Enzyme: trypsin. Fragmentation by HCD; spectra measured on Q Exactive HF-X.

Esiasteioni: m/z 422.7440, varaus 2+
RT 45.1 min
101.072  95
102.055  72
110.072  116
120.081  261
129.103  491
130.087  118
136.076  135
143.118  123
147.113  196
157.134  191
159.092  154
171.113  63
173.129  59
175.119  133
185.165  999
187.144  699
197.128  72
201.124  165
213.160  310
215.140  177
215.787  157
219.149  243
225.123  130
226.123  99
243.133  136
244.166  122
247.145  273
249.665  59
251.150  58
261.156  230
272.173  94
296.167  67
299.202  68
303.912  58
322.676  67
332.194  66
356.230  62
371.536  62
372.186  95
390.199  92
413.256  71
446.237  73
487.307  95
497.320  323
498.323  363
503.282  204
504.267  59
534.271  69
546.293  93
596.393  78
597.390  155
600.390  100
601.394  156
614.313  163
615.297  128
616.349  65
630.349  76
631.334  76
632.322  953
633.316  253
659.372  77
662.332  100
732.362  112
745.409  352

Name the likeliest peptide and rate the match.
VLELENK, almost certain, 99%

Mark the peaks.
102.055 = Imm-E; 129.103 = y1-H2O; 130.087 = y1-NH3; 147.113 = y1; 185.165 = a2; 213.160 = b2; 261.156 = y2; 372.186 = y3-H2O; 390.199 = y3; 503.282 = y4; 614.313 = y5-H2O; 615.297 = y5-NH3; 632.322 = y5; 745.409 = y6

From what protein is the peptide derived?
GRIP and coiled-coil domain-containing protein 2 (Gcc2, Q8CHG3), residues 799 to 805.

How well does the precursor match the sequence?
Since the calculated m/z is 422.7424, the error works out to +3.9 ppm.

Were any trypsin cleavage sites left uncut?
Count: 0.